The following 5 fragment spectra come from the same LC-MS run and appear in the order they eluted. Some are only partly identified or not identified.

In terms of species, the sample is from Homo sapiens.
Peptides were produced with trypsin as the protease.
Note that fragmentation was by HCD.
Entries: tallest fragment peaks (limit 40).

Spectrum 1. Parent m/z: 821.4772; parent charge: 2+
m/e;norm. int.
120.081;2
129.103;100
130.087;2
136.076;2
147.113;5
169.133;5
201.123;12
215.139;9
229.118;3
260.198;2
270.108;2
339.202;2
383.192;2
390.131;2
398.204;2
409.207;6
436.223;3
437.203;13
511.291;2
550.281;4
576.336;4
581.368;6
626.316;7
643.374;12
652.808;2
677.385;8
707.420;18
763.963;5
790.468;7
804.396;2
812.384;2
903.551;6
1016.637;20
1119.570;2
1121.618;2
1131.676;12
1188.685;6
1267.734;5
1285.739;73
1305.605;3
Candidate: DIKPGN[Deamidated]LLLTTGGTLK, probability 99%
Formula: C73H128N18O24 | Theoretical neutral mass: 1640.9349 Da | Explained intensity: 82% | Protein match: Serine/threonine-protein kinase STK11 (STK11, Q15831) | Location: 176-191 | Observed mass: 1640.940 Da
Peak labels:
y1 +K: 147.11
y2 +L: 260.20
y6: 576.34
y7 +T: 677.39
y8 +L: 790.47
y9 +L: 903.55
y10 +L: 1016.64
y12 +GN[Deamidated]: 1188.69
y13 +P: 1285.74
y13^2: 643.37
y14^2 +K: 707.42
y15^2 +I: 763.96
b2 +DI: 229.12
b5 +KPG: 511.29
b6 +N[Deamidated]: 626.32
y1-18: 129.10
y1-17: 130.09
y13-18: 1267.73
b3-18: 339.20
a2: 201.12
internal-LT: 215.14
internal-PGN[Deamidated]: 270.11
internal-PGN[Deamidated]L: 383.19
internal-KPGN[Deamidated]: 398.20

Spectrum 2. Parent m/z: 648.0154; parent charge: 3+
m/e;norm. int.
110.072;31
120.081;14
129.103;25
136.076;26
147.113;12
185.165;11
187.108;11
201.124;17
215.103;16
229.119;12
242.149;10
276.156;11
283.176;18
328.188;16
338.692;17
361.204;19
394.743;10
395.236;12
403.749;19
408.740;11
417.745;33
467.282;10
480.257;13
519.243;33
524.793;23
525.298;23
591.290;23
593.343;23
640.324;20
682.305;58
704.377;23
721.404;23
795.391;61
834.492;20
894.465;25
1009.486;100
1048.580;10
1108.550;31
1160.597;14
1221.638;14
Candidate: HKN[Deamidated]VIQLVDVLYNEEK, probability 99%
Formula: C87H140N22O28 | Theoretical neutral mass: 1941.0207 Da | Explained intensity: 79% | Protein match: Serine/threonine-protein kinase STK11 (STK11, Q15831) | Location: 107-122 | Observed mass: 1941.024 Da
Peak labels:
y1 +K: 147.11
y2 +E: 276.16
y4 +NE: 519.24
y5 +Y: 682.31
y6 +L: 795.39
y7 +V: 894.47
y8 +D: 1009.49
y9 +V: 1108.55
y10 +L: 1221.64
b4: 480.26
b5 +I: 593.34
b6 +Q: 721.40
b6^2: 361.20
b7 +L: 834.49
b7^2: 417.75
b8^2 +V: 467.28
b9 +D: 1048.58
b9^2: 524.79
y1-18: 129.10
b6-17: 704.38
b7-18^2: 408.74
internal-N[Deamidated]V-28: 187.11
internal-N[Deamidated]V: 215.10
internal-IQ: 242.15
internal-N[Deamidated]VI: 328.19
imm H: 110.07
imm Y: 136.08
b9^2 iso1: 525.30

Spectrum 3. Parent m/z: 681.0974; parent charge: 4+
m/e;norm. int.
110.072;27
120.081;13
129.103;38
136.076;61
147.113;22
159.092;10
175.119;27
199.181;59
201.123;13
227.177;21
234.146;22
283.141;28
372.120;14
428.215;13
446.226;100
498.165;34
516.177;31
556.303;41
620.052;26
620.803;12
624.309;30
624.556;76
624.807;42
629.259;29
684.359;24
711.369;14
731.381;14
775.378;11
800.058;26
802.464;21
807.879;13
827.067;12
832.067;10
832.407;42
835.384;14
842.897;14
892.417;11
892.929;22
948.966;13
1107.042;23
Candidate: LLPGQSDLLVAHNTWNNYQHMLR picked at isotope +1, probability 45% or LLPGQSDLLVAHN[Deamidated]TWNNYQHMLR, probability 15% or LLPGQSDLLVAHNTWN[Deamidated]NYQHMLR, probability 10% or LLPGQSDLLVAHNTWNN[Deamidated]YQHMLR, probability 10% or anything else, probability 20%
Protein match: Putative phospholipase B-like 2 (PLBD2, Q8NHP8) | Location: 250-272 | Observed mass: 2720.360 Da (M+1 peak)
Peak labels under the best match:
y1 +R: 175.12
y4 +HML: 556.30
y5 +Q: 684.36
y6^3 +Y: 283.14
y13^2: 842.90
y14^2 +V: 892.42
y15^2 +L: 948.97
y21^3: 832.07
y21^4: 624.31
b2 +LL: 227.18
b7: 711.37
a2: 199.18
imm H: 110.07
imm Y: 136.08
imm W: 159.09
y21^4 iso1: 624.56
y21^4 iso2: 624.81
y21^3 iso1: 832.41

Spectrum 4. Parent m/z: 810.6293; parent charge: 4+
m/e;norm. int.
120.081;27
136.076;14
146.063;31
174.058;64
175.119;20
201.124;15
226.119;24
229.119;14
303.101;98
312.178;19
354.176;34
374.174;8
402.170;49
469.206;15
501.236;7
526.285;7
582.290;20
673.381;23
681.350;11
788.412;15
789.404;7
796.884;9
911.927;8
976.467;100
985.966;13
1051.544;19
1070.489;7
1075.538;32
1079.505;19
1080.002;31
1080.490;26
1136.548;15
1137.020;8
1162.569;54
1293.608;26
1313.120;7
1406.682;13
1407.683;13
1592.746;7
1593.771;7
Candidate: [Acetyl]-MEVVDPQQLGMFTEGELMSVGMDTFIHR, probability 99%
Formula: C140H219N35O45S4 | Theoretical neutral mass: 3238.4807 Da | Explained intensity: 83% | Protein match: Serine/threonine-protein kinase STK11 (STK11, Q15831) | Location: 1-28 | Observed mass: 3238.488 Da
Peak labels:
y1 +R: 175.12
y2 +H: 312.18
y5 +TFI: 673.38
y6 +D: 788.41
y8 +GM: 976.47
y9 +V: 1075.54
y10 +S: 1162.57
y11 +M: 1293.61
y12 +L: 1406.68
y14 +GE: 1592.75
y14^2: 796.88
y16^2 +TE: 911.93
y19^2 +GMF: 1079.51
b1 +[Acetyl]-M: 174.06
b2 +E: 303.10
b3 +V: 402.17
b4 +V: 501.24
y19-18^2: 1070.49
a1: 146.06
a3: 374.17
internal-EV-28: 201.12
internal-PQ: 226.12
internal-EV: 229.12
internal-PQQ: 354.18
internal-DPQQ: 469.21
imm F: 120.08
y19^2 iso1: 1080.00
y12 iso1: 1407.68

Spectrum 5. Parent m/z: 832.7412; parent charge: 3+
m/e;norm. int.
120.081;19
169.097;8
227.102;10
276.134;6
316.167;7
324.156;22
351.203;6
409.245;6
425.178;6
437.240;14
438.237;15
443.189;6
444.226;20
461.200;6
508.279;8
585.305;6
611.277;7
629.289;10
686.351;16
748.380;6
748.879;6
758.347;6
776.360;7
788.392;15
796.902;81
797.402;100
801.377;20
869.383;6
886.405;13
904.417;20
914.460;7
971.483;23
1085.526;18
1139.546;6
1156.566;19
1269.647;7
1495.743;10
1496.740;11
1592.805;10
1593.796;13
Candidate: TSQGSPAFQPPEIANGLDTFSGFK, probability 99%
Formula: C112H166N28O37 | Theoretical neutral mass: 2495.1969 Da | Explained intensity: 97% | Protein match: Serine/threonine-protein kinase STK11 (STK11, Q15831) | Location: 212-235 | Observed mass: 2495.202 Da
Peak labels:
y3 +GFK: 351.20
y4 +S: 438.24
y5 +F: 585.31
y6 +T: 686.35
y7 +D: 801.38
y8 +L: 914.46
y9 +G: 971.48
y10 +N: 1085.53
y11 +A: 1156.57
y12 +I: 1269.65
y14 +PE: 1495.74
y14^2: 748.38
y15 +P: 1592.81
y15^2: 796.90
b5: 461.20
b7 +PA: 629.29
b8 +F: 776.36
b9 +Q: 904.42
y11-17: 1139.55
y15-17^2: 788.39
b5-18: 443.19
b7-18: 611.28
b8-18: 758.35
b9-18: 886.41
internal-PA: 169.10
internal-PE: 227.10
internal-FQ: 276.13
internal-PAF: 316.17
internal-PPE: 324.16
internal-PPEI: 437.24
internal-PAFQ: 444.23
internal-PPEIA: 508.28
imm F: 120.08
y14^2 iso1: 748.88
y15^2 iso1: 797.40
y14 iso1: 1496.74
y15 iso1: 1593.80